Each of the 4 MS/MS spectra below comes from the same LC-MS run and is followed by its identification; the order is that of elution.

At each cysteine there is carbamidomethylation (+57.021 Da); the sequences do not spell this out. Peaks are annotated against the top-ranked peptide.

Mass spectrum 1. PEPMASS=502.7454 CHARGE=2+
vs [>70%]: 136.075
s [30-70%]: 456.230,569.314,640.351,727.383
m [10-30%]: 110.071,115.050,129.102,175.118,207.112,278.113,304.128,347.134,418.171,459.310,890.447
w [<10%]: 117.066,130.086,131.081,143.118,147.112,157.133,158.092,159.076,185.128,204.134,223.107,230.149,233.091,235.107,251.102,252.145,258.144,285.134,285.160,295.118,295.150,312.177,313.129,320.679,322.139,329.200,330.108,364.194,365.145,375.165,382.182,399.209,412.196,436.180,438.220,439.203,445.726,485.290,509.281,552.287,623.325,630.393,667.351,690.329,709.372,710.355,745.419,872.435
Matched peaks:
| m/z | ion |
|---|---|
| 175.12 | y(1) +R |
| 312.18 | y(2) +H |
| 399.21 | y(3) +S |
| 456.23 | y(4) +G |
| 569.31 | y(5) +L |
| 285.16 | y(5)++ |
| 640.35 | y(6) +A |
| 320.68 | y(6)++ |
| 727.38 | y(7) +S |
| 364.19 | y(7)++ |
| 890.45 | y(8) +Y |
| 445.73 | y(8)++ |
| 115.05 | b(1) +[+43.0058]-A |
| 278.11 | b(2) +Y |
| 365.15 | b(3) +S |
| 436.18 | b(4) +A |
| 158.09 | y(1)-NH3 |
| 295.15 | y(2)-NH3 |
| 382.18 | y(3)-NH3 |
| 438.22 | y(4)-H2O |
| 439.20 | y(4)-NH3 |
| 552.29 | y(5)-NH3 |
| 623.33 | y(6)-NH3 |
| 709.37 | y(7)-H2O |
| 710.36 | y(7)-NH3 |
| 872.44 | y(8)-H2O |
| 347.13 | b(3)-H2O |
| 418.17 | b(4)-H2O |
| 131.08 | internal-SA-CO |
| 157.13 | internal-AL-CO |
| 159.08 | internal-SA |
| 185.13 | internal-AL |
| 223.11 | internal-YS-CO |
| 233.09 | internal-YS-H2O |
| 251.10 | internal-YS |
| 258.14 | internal-LGS |
| 304.13 | internal-YSA-H2O |
| 322.14 | internal-YSA |
| 110.07 | Imm-H |
| 136.08 | Imm-Y |
Call: [+43.0058]-AYSALGSHR
Estimated confidence: very high, 99%

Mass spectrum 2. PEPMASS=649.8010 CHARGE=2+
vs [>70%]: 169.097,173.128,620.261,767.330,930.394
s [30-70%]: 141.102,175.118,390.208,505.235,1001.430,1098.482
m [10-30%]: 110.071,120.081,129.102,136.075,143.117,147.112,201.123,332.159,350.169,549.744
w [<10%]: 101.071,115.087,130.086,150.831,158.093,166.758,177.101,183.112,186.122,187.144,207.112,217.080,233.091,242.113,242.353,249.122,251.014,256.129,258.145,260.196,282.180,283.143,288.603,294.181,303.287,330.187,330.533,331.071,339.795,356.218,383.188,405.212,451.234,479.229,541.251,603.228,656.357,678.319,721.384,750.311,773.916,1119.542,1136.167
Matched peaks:
| m/z | ion |
|---|---|
| 175.12 | y(1) +R |
| 390.21 | y(3) +SQ |
| 505.24 | y(4) +D |
| 620.26 | y(5) +N[+0.9840] |
| 767.33 | y(6) +F |
| 930.39 | y(7) +Y |
| 1001.43 | y(8) +A |
| 1098.48 | y(9) +P |
| 549.74 | y(9)++ |
| 201.12 | b(2) +TV |
| 158.09 | y(1)-NH3 |
| 183.11 | b(2)-H2O |
| 173.13 | a(2) |
| 141.10 | internal-PA-CO |
| 169.10 | internal-PA |
| 332.16 | internal-PAY |
| 479.23 | internal-PAYF |
| 101.07 | Imm-Q |
| 120.08 | Imm-F |
| 136.08 | Imm-Y |
Call: TVPAYFN[+0.9840]DSQR
Estimated confidence: very high, 99%

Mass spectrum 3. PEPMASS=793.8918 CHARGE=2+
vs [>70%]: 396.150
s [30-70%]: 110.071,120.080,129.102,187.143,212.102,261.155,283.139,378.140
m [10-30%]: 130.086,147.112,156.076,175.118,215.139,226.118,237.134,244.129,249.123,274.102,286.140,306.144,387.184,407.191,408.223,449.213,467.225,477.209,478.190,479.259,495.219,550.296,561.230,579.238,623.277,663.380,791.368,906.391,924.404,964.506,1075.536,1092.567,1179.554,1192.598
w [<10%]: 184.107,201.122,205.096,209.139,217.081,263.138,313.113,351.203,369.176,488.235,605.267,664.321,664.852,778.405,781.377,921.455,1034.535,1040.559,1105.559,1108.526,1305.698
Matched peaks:
| m/z | ion |
|---|---|
| 147.11 | y(1) +K |
| 261.16 | y(2) +N |
| 408.22 | y(3) +F |
| 479.26 | y(4) +A |
| 550.30 | y(5) +A |
| 663.38 | y(6) +I |
| 778.41 | y(7) +D |
| 964.51 | y(9) +SV |
| 1092.57 | y(10) +Q |
| 664.85 | y(12)++ +HV |
| 396.15 | b(3) +EEH |
| 495.22 | b(4) +V |
| 623.28 | b(5) +Q |
| 924.40 | b(8) +SVD |
| 1108.53 | b(10) +IA |
| 1179.55 | b(11) +A |
| 129.10 | y(1)-H2O |
| 130.09 | y(1)-NH3 |
| 244.13 | y(2)-NH3 |
| 1075.54 | y(10)-NH3 |
| 378.14 | b(3)-H2O |
| 477.21 | b(4)-H2O |
| 605.27 | b(5)-H2O |
| 791.37 | b(7)-H2O |
| 906.39 | b(8)-H2O |
| 467.23 | a(4) |
| 209.14 | internal-HV-CO |
| 237.13 | internal-HV |
| 110.07 | Imm-H |
| 120.08 | Imm-F |
Call: EEHVQSVDIAAFNK
Estimated confidence: very high, 99%

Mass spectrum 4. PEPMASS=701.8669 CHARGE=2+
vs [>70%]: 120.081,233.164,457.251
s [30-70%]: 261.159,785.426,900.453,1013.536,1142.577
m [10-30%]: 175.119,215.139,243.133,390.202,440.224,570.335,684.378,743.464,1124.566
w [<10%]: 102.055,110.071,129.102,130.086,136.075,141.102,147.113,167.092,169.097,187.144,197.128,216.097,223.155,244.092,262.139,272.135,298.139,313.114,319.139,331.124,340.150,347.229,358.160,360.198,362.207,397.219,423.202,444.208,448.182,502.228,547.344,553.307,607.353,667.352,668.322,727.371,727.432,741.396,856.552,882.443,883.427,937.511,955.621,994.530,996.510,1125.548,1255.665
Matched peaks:
| m/z | ion |
|---|---|
| 175.12 | y(1) +R |
| 360.20 | y(3) +AN |
| 457.25 | y(4) +P |
| 570.34 | y(5) +L |
| 684.38 | y(6) +N |
| 785.43 | y(7) +T |
| 900.45 | y(8) +D |
| 1013.54 | y(9) +L |
| 1142.58 | y(10) +E |
| 1255.67 | y(11) +L |
| 261.16 | b(2) +FL |
| 390.20 | b(3) +E |
| 272.14 | y(2)-NH3 |
| 440.22 | y(4)-NH3 |
| 553.31 | y(5)-NH3 |
| 667.35 | y(6)-NH3 |
| 882.44 | y(8)-H2O |
| 883.43 | y(8)-NH3 |
| 996.51 | y(9)-NH3 |
| 1124.57 | y(10)-H2O |
| 1125.55 | y(10)-NH3 |
| 233.16 | a(2) |
| 362.21 | a(3) |
| 141.10 | internal-PA-CO |
| 169.10 | internal-PA |
| 215.14 | internal-LE-CO |
| 216.10 | internal-TN |
| 243.13 | internal-LE |
| 313.11 | internal-DTN-H2O |
| 331.12 | internal-DTN |
| 340.15 | internal-ELD-H2O |
| 358.16 | internal-ELD |
| 444.21 | internal-LDTN |
| 102.06 | Imm-E |
| 120.08 | Imm-F |
Call: FLELDTNLPANR
Estimated confidence: very high, 99%

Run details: The sample analysed here came from Homo sapiens. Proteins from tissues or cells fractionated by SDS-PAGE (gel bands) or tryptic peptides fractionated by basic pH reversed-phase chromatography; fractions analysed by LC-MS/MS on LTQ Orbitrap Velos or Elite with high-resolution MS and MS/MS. Recorded for this sample: clinical group: histologically normal; time: adult; material: liver; extract: basic reversed-phase peptide fractionation; method: basic reversed-phase fractionation, LTQ Orbitrap Velos; fraction: 17. These are HCD spectra.